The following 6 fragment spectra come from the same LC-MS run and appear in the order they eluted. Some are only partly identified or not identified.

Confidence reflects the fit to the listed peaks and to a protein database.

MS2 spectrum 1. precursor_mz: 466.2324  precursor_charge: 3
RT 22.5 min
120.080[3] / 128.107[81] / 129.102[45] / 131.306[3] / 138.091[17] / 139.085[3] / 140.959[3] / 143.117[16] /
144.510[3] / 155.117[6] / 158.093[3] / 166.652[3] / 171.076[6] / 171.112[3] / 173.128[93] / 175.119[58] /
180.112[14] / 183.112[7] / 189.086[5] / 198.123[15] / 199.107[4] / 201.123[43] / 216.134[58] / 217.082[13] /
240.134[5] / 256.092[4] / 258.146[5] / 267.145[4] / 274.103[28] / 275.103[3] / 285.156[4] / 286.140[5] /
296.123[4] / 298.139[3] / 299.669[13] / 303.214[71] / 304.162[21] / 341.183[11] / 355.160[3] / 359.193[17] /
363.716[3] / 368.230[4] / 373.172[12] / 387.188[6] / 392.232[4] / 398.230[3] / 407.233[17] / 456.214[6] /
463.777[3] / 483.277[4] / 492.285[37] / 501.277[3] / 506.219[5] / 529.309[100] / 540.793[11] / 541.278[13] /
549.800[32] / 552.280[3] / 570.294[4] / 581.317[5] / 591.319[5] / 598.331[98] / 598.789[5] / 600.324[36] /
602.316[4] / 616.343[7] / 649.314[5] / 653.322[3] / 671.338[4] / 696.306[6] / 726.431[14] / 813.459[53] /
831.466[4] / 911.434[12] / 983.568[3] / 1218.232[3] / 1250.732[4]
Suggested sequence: VTDGISKS[Phospho]PEKR
Conf.: firm, 99%
Mods: phosphorylation on S8 | Matched intensity: 73% | Neutral mass: 1395.675 Da
Annotation: y4 at 529.309, y5-H3PO4 at 598.331, a2 at 173.128, y2 at 303.214, y1 at 175.119, int(SK) at 216.134, y7-H3PO4 at 813.459, b2 at 201.123, y9-H3PO4++ at 492.285, y11-H3PO4++ at 600.324, y10-H3PO4++ at 549.800, int(TDG) at 274.103, y7-H3PO4++ at 407.233, int(GI-CO) at 143.117, int(SK-H2O) at 198.123, y6-H3PO4 at 726.431, y9++ at 541.278, int(TD) at 217.082, y5-H3PO4++ at 299.669, y7 at 911.434, b4 at 373.172, b2-H2O at 183.112, y5 at 696.306, int(TDGI) at 387.188, int(EK) at 258.146, int(EK-H2O) at 240.134, int(DGI) at 286.140, y11++ at 649.314, y10++ at 598.789, int(TD-CO) at 189.086, int(TDG-H2O) at 256.092, y1-NH3 at 158.093, y9-H3PO4 at 983.568, y8-H3PO4++ at 463.777, y6-H3PO4++ at 363.716, int(GI) at 171.112, b3-H2O at 298.139, b4-H2O at 355.160

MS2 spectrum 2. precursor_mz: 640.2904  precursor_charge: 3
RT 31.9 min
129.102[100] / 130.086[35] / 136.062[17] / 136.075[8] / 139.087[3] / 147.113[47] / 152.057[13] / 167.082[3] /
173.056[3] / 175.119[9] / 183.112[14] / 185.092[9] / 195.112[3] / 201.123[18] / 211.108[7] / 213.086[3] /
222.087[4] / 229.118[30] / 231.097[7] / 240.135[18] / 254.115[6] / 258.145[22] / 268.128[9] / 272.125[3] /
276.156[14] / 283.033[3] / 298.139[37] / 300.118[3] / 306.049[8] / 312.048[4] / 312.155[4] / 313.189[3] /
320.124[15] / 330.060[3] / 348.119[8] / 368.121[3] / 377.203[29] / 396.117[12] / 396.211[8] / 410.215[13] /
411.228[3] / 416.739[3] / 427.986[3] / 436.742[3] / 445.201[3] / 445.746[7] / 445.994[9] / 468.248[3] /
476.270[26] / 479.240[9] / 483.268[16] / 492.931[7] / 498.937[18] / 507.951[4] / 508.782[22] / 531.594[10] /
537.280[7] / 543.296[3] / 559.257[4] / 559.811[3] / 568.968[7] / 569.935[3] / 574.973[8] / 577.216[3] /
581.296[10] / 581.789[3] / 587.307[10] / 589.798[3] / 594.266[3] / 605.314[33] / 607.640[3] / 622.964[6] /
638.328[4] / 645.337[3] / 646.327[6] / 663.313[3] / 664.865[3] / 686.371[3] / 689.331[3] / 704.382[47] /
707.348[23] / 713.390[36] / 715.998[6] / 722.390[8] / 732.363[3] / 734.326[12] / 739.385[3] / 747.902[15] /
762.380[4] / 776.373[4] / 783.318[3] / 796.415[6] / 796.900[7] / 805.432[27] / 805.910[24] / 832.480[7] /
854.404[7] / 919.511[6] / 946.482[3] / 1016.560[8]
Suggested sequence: LDS[Phospho]PSRS[Phospho]PSKVEVTEK
Conf.: firm, 98%
Mods: phosphorylation on S3 and phosphorylation on S7 | Matched intensity: 56% | Neutral mass: 1917.849 Da
Annotation: y1-H2O at 129.102, y1 at 147.113, y6 at 704.382, b3-H3PO4 at 298.139, y13-H3PO4++ at 713.390, y1-NH3 at 130.086, y5 at 605.314, b2 at 229.118, y3 at 377.203, y4 at 476.270, y2-H2O at 258.145, y9++ at 508.782, a2 at 201.123, y2 at 276.156, b3 at 396.117, y5-H2O at 587.307, int(PS) at 185.092, y9 at 1016.560, int(TE) at 231.097, y7 at 832.480, b2-H2O at 211.108, y15-H3PO4++ at 854.404, y8 at 919.511, y13++ at 762.380, b6-H3PO4 at 638.328, b10-H3PO4++ at 559.257, int(PS-H2O) at 167.082, y7++ at 416.739, int(PSK) at 313.189, y10-H3PO4++ at 543.296, int(DS[Phospho]) at 283.033, int(TE-H2O) at 213.086, y6-H2O at 686.371, y12-H3PO4++ at 664.865, a3 at 368.121

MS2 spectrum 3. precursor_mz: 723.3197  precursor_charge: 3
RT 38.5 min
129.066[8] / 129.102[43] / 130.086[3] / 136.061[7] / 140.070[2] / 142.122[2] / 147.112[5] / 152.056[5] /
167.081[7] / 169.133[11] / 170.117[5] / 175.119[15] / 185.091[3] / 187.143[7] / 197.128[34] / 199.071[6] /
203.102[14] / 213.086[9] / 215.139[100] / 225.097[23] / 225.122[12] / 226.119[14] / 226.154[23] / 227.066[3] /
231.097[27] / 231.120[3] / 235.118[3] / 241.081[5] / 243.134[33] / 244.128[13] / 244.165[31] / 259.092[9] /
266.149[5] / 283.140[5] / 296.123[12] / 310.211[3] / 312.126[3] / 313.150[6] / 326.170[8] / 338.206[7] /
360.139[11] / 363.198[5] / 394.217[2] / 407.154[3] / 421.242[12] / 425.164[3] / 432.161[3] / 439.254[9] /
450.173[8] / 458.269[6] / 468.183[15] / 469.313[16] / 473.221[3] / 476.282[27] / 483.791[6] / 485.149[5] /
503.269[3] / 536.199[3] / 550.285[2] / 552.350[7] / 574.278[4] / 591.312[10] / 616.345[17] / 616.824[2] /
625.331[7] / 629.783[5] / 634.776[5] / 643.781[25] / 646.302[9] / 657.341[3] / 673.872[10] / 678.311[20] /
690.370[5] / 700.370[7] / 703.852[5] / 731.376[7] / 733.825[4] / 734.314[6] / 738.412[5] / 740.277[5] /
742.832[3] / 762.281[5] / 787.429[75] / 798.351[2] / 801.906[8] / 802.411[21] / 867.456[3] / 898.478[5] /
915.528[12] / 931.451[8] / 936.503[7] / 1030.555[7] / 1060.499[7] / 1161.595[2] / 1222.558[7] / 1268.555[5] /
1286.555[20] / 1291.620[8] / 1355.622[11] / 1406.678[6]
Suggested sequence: EIITEEPS[Phospho]EEEADM[Oxidation]PKPK
Conf.: firm, 99%
Mods: phosphorylation on S8 and oxidation on M14 | Matched intensity: 39% | Neutral mass: 2166.937 Da
Annotation: a2 at 215.139, y1-H2O at 129.102, b2 at 243.134, y2 at 244.165, y2-H2O at 226.154, y7 at 802.411, y12-H3PO4++ at 678.311, y5 at 616.345, y4 at 469.313, b2-H2O at 225.122, y12-H3PO4 at 1355.622, int(TEE) at 360.139, b4-H2O at 439.254, y8 at 931.451, y6 at 731.376, y5-CH4SO at 552.350, y9 at 1060.499, b3-H2O at 338.206, y1 at 147.112, y11-H3PO4++ at 629.783, y7-CH4SO at 738.412, b11-H3PO4 at 1268.555, int(ITEE) at 473.221, y8-CH4SO at 867.456, y1-NH3 at 130.086, y13-H3PO4++ at 742.832

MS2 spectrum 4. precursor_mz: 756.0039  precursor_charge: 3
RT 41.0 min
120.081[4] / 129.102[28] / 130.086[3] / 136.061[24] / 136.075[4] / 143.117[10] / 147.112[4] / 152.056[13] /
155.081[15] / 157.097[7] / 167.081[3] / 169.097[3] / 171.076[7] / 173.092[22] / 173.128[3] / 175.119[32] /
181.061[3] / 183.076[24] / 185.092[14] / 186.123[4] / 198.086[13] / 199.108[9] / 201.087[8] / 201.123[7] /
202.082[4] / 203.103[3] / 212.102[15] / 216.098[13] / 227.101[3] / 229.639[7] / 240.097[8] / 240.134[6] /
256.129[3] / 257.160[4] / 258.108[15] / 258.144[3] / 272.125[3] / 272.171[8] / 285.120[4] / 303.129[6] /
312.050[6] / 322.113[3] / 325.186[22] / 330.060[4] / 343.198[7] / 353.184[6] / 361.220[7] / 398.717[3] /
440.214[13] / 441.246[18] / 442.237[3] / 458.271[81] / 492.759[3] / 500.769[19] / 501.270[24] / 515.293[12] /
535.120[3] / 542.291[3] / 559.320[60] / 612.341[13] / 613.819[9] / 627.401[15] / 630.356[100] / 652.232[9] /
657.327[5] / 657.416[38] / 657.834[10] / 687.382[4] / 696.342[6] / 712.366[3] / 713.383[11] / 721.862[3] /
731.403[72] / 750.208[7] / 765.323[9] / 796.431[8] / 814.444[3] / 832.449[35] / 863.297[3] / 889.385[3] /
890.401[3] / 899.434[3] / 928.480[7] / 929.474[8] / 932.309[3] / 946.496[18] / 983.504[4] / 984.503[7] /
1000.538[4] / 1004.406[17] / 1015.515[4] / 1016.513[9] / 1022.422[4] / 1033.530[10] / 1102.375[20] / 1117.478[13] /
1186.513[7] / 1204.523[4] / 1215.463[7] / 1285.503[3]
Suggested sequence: EAGLS[Phospho]QSHDDLSNTTATPSVR
Conf.: tentative, 60%
Lower-ranked matches: EAGLSQS[Phospho]HDDLSNTTATPSVR (speculative, 35%)
Neutral mass: 2264.990 Da
Annotation, taking the likeliest candidate: y6 at 630.356, y4 at 458.271, y7 at 731.403, y5 at 559.320, y8 at 832.449, y1 at 175.119, b2-H2O at 183.076, a2 at 173.092, b10-H2O at 1102.375, y4-NH3 at 441.246, y9 at 946.496, b3 at 258.108, int(PS) at 185.092, int(QS) at 216.098, b5-H3PO4 at 440.214, y6-H2O at 612.341, int(QS-H2O) at 198.086, y10 at 1033.530, int(TP) at 199.108, b2 at 201.087, y9-NH3 at 929.474, b3-H2O at 240.097, int(PS-CO) at 157.097, y3 at 361.220, y4++ at 229.639, y9-H2O at 928.480, int(LS) at 201.123, b11-H2O at 1215.463, b4-H2O at 353.184, int(SNT) at 303.129, int(SNT-H2O) at 285.120, int(SN) at 202.082, y10-H2O at 1015.515, b10-H3PO4 at 1022.422, y2-NH3 at 257.160, int(PS-H2O) at 167.081, int(LS-CO) at 173.128, y8-H2O at 814.444, y5-NH3 at 542.291, int(TT) at 203.103

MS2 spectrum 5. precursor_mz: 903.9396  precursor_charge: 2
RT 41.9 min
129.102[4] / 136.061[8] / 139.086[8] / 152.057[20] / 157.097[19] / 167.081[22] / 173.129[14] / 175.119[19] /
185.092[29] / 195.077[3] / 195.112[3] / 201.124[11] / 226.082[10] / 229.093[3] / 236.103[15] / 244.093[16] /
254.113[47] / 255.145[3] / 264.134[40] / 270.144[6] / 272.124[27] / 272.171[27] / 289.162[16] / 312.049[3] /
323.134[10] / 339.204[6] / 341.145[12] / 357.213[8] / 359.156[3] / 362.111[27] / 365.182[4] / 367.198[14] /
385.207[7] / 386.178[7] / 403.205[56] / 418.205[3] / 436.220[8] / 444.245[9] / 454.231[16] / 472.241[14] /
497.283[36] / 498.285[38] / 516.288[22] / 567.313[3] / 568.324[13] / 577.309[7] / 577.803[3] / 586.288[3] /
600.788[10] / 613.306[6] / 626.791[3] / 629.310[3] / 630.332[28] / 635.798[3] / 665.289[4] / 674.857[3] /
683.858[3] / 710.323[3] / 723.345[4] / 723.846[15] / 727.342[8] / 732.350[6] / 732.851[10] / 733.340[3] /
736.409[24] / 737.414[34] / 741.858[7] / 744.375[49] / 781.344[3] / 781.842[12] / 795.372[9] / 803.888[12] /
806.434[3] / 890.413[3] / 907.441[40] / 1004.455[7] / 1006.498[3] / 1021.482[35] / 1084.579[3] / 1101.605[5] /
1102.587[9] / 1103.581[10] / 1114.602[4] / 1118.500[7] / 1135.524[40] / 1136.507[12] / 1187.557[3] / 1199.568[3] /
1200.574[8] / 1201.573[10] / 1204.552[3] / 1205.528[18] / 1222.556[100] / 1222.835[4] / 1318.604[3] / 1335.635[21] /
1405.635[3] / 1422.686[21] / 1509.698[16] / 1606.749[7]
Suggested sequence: ISPSSLSNNYNNINNR
Conf.: firm, 99%
Mods: none | Matched intensity: 59% | Neutral mass: 1805.865 Da
Annotation: y10 at 1222.556, y3 at 403.205, y6 at 744.375, int(SPS-H2O) at 254.113, y9 at 1135.524, y7 at 907.441, y8 at 1021.482, int(SP) at 185.092, y5 at 630.332, int(SPS) at 272.124, y4 at 516.288, int(SP-H2O) at 167.081, y12 at 1422.686, y11 at 1335.635, y1 at 175.119, int(SP-CO) at 157.097, y10-NH3 at 1205.528, y2 at 289.162, y13 at 1509.698, b5-H2O at 454.231, b4-H2O at 367.198, a2 at 173.129, b5 at 472.241, y14++ at 803.888, b2 at 201.124, a5 at 444.245, y14-NH3++ at 795.372, a4 at 357.213, y6-NH3 at 727.342, y3-NH3 at 386.178, y8-NH3 at 1004.455, b4 at 385.207, y14 at 1606.749, y9-NH3 at 1118.500, y5-NH3 at 613.306, y10-H2O at 1204.552, y12-NH3 at 1405.635, int(SPSS) at 359.156, y11-NH3 at 1318.604, y7-NH3 at 890.413, int(NN) at 229.093, b6-H2O at 567.313

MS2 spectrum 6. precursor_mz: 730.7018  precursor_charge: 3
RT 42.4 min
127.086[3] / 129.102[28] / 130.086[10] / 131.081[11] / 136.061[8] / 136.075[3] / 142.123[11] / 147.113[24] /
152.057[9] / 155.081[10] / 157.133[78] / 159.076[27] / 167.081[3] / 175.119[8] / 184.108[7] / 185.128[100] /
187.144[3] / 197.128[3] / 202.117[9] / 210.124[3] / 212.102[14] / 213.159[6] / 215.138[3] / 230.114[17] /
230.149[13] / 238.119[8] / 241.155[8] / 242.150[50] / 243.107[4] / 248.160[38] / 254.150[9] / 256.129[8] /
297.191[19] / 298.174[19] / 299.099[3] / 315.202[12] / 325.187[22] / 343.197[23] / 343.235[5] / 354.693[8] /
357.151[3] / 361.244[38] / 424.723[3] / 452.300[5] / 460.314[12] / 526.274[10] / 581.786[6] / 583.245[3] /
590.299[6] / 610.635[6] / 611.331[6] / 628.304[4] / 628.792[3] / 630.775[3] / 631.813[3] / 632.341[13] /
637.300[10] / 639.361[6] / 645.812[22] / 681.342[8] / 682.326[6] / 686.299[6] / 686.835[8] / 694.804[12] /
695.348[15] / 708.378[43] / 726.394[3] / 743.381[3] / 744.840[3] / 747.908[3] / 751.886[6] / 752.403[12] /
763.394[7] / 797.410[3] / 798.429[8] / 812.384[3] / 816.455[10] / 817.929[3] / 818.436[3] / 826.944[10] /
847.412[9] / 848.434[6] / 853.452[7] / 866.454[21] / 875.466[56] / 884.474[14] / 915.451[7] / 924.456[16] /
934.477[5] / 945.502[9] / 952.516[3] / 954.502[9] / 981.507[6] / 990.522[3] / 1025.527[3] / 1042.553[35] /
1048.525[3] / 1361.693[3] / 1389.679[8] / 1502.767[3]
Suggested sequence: IAGTPGTGGRLS[Phospho]PENNQVLTK
Conf.: good, 95%
Mods: phosphorylation on S12 | Matched intensity: 63% | Neutral mass: 2189.084 Da
Annotation: b2 at 185.128, a2 at 157.133, y17-H3PO4++ at 875.466, b3 at 242.150, y2 at 248.160, y3 at 361.244, y9 at 1042.553, y1-H2O at 129.102, int(GT) at 159.076, y1 at 147.113, b4 at 343.197, b4-H2O at 325.187, int(AGT) at 230.114, y17++ at 924.456, int(AGT-H2O) at 212.102, y2-H2O at 230.149, y4 at 460.314, a4 at 315.202, int(GT-CO) at 131.081, y1-NH3 at 130.086, y16-H3PO4++ at 826.944, int(PG) at 155.081, int(PGTGGR) at 526.274, y7 at 816.455, y19-H3PO4++ at 954.502, y15++ at 847.412, y8 at 945.502, int(GTP-H2O) at 238.119, y15-H3PO4++ at 798.429, int(GTP) at 256.129, y17-H2O++ at 915.451, int(VL) at 213.159, y3-H2O at 343.235, int(NQ) at 243.107, int(LT) at 215.138, int(PENNQ) at 583.245, y14-H3PO4++ at 747.908, int(PG-CO) at 127.086, int(LT-H2O) at 197.128, y9-NH3 at 1025.527, int(LT-CO) at 187.144, b15++ at 744.840, int(NNQ) at 357.151

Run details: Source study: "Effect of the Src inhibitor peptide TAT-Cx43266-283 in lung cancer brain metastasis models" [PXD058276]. The sample analysed here came from Mus musculus. The study tests whether the Src inhibitor peptide TAT-Cx43266-283 acts against lung cancer brain metastasis, using cancer stem cells from the murine LLC lung cancer line in vitro and as intracranial implants in immunocompetent mice. Phosphoproteomics of cells or brain tumour tissue was used to find signalling pathways changed by the peptide. The sample: extract: phosphopeptides (titanium dioxide enrichment). Protease for the digest: trypsin. Instrument used: Q Exactive.